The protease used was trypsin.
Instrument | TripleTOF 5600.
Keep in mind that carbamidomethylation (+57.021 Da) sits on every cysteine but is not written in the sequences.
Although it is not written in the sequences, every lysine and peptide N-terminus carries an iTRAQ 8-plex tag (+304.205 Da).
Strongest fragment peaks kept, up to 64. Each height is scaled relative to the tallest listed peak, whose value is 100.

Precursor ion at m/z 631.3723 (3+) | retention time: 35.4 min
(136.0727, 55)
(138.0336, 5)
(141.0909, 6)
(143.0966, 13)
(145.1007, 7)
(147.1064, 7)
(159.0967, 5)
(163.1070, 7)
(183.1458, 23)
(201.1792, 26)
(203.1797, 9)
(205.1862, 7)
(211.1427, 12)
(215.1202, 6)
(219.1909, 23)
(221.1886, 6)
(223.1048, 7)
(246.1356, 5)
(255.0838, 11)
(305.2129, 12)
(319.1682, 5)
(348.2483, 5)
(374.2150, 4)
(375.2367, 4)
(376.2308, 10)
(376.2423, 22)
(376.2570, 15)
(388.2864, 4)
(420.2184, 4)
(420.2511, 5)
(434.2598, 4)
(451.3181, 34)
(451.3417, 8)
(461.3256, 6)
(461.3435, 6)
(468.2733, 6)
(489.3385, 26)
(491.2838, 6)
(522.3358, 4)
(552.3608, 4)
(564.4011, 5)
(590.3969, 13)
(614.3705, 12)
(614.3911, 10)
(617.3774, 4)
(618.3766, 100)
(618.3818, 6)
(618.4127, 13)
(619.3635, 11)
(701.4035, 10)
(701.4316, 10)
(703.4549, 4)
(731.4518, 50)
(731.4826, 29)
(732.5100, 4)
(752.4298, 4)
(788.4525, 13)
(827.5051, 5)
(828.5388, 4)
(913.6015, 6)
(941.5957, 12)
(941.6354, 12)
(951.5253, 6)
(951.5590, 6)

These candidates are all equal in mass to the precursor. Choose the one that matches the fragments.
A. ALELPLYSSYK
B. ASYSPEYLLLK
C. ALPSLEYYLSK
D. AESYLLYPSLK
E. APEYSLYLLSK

Answer: A
Matched ions (b and y): 10 for A, 3 for B, 3 for C, 3 for D and 2 for E.

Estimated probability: 0.99
Fragment matches:
* 305.2129 = tag ion
* 348.2483 = a1
* 376.2570 = b1
* 451.3181 = y1
* 461.3435 = a2
* 489.3385 = b2
* 614.3911 = y2
* 618.3766 = b3
* 701.4035 = y3
* 731.4518 = b4
* 788.4525 = y4
* 913.6015 = a6
* 941.5957 = b6
* 951.5253 = y5